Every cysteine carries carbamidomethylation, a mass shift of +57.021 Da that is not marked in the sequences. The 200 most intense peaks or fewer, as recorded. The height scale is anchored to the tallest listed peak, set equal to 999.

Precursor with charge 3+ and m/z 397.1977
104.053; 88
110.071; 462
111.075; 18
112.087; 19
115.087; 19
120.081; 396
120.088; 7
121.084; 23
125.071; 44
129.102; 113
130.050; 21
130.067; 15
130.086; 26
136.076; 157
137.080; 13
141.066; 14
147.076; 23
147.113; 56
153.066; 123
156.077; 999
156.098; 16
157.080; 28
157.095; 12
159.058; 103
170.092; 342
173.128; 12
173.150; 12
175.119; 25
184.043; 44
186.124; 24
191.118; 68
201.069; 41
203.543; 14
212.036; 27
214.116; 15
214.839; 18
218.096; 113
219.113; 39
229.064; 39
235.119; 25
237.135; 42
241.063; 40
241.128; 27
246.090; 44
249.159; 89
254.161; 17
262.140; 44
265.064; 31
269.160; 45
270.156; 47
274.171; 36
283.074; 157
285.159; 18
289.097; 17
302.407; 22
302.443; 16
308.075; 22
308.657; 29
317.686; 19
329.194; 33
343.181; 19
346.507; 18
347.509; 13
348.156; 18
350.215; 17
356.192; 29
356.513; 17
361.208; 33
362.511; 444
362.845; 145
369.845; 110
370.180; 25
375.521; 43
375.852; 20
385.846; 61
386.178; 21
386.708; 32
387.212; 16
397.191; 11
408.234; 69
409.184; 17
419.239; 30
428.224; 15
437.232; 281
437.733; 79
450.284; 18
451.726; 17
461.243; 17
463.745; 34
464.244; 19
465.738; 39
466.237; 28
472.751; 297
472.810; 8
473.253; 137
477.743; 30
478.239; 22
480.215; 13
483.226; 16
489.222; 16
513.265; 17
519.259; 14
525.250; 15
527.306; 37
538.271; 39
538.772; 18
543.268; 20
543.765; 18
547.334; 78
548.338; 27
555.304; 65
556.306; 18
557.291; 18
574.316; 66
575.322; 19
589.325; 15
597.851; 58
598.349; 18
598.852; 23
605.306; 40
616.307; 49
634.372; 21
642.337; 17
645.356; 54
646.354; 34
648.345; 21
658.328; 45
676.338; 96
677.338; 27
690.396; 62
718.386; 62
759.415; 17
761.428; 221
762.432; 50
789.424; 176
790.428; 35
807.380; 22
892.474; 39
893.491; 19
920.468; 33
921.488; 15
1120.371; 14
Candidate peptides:
1) NMATRPYSIH: 0.99
Chemical formula: C51H80N16O15S; Error: +0.2 ppm; Intensity explained: 37%; Bonds covered: 9 of 9; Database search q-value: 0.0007; Protein: Ceruloplasmin (CP, P00450); Protein's organism: Homo sapiens; Observed mass: 1188.571 Da; Specificity: one end was not made by the enzyme; Order taken from the database: none
Peak annotations: imm M 104.053; imm H 110.071; imm H M+1 111.075; imm R-NH3 112.087; imm Y 136.076; imm Y M+1 137.080; y1 156.077; y1 M+1 157.080; a2 218.096; b2-NH3 229.064; b2 246.090; y2 269.160; y5^2 308.657; internal-ATR 329.194; internal-PYS 348.156; y3 356.192; y6^2 386.708; y6^2 M+1 387.212; b7-NH3^2 409.184; y7-H2O^2 428.224; y7^2 437.232; y7^2 M+1 437.733; y8-H2O^2 463.745; y8-H2O^2 M+1 464.244; y8^2 472.751; y8^2 M+1 473.253; y4 519.259; y9^2 538.271; y9^2 M+1 538.772; y5 616.307

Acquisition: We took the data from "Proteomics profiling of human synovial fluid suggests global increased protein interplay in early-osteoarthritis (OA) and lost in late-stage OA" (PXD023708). Sample species: Homo sapiens. The sample: material: synovial fluid; clinical group: knee osteoarthritis. The proteins underwent trypsin digestion. Instrument: Q Exactive HF-X, HCD.